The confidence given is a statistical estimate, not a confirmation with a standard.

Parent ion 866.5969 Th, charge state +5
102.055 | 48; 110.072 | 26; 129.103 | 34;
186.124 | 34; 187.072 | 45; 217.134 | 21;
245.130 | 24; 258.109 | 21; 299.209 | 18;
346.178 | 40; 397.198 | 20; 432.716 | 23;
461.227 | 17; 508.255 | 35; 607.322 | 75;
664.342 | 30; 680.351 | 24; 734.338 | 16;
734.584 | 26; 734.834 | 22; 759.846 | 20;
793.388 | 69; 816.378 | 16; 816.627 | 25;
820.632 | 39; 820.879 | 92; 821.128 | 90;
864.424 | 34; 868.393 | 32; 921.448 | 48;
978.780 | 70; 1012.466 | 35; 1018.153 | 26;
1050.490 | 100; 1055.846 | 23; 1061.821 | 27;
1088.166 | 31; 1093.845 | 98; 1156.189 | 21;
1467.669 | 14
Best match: HGLEAVGEAGEPFTPELHEAMSHEDRGDMPADHVATVMMK
Estimated confidence: highly likely
Close rivals: -
Chemical formula: C183H282N52O62S4 | Error: +2.0 ppm | Matched intensity: 57% | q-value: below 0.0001 | Source protein: Protein GrpE (grpE, Q72DW7) | Residues: 131-170 | Organism: Nitratidesulfovibrio vulgaris
Peak assignments:
680.351 → y6
1467.669 → y26++
978.780 → y26+++
1012.466 → y27+++
508.255 → b5
607.322 → b6
664.342 → b7
793.388 → b8
397.198 → b8++
864.424 → b9
432.716 → b9++
921.448 → b10
461.227 → b10++
1050.490 → b11
129.103 → y1-H2O
187.072 → internal-GE
217.134 → internal-PF-CO
245.130 → internal-PF
258.109 → internal-GEA
346.178 → internal-PFT
102.055 → immonium E
110.072 → immonium H

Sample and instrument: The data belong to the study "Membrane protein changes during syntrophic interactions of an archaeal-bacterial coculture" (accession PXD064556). Species listed for the study: Nitratidesulfovibrio vulgaris str. Hildenborough and Methanococcus maripaludis S2. Sample conditions: material: whole cells; medium: CCMA medium, anaerobic, 37 °C; time: stationary phase. Digest: trypsin. MS instrument: Orbitrap Exploris 480 | fragmentation: HCD.